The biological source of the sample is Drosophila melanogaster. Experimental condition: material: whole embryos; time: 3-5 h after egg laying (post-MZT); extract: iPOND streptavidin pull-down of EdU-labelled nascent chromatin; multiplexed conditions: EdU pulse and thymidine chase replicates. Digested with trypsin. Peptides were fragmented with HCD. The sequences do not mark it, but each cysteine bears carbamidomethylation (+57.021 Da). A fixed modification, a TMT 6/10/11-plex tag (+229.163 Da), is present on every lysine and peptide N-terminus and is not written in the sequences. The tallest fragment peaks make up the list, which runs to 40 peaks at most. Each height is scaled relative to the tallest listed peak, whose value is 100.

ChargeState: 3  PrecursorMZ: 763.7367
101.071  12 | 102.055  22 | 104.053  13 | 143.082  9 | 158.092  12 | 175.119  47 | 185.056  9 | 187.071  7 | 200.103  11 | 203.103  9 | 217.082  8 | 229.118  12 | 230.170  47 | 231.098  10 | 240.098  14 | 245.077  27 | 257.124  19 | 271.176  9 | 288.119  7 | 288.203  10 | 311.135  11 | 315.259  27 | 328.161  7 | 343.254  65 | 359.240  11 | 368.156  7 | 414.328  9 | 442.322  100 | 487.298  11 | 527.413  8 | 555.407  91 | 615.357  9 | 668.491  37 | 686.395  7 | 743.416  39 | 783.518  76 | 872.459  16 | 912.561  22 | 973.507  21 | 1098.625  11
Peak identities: y1 (175.12), y2 (288.20), y3 (359.24), y4 (487.30), y5 (615.36), y6 (686.40), y7 (743.42), y8 (872.46), y9 (973.51), b1 (343.25), b2 (442.32), b3 (555.41), b4 (668.49), b5 (783.52), b6 (912.56), b8 (1098.63), y1-17 (158.09), y2-17 (271.18), a1 (315.26), a2 (414.33), a3 (527.41), internal AD (187.07), internal AQ (200.10), internal TE-28 (203.10), internal DE-28 (217.08), internal LD (229.12), internal TE (231.10), internal DE (245.08), internal QQ (257.12), internal TEG (288.12), internal AQQ (328.16), immonium Q (101.07), immonium E (102.06), immonium M (104.05), tag ion (230.17)
Interpretation: IVILDEADSMTEGAQQALR
Match probability: 0.99
Modifications: only the fixed ones
Chemical formula: C94[13C]4H166N25[15N]O34S
Calculated monoisotopic mass: 2288.1885 Da
Precursor mass error: -0.1 ppm
Backbone bonds with an ion: 16 of 18
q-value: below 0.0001
Protein match: Replication factor C subunit 2 (RfC4, P53034)
Residues: 117-135
Protein's organism: Drosophila melanogaster
Observed mass: 2288.188 Da
Stretches of unproven order: A7-D8, S9-M10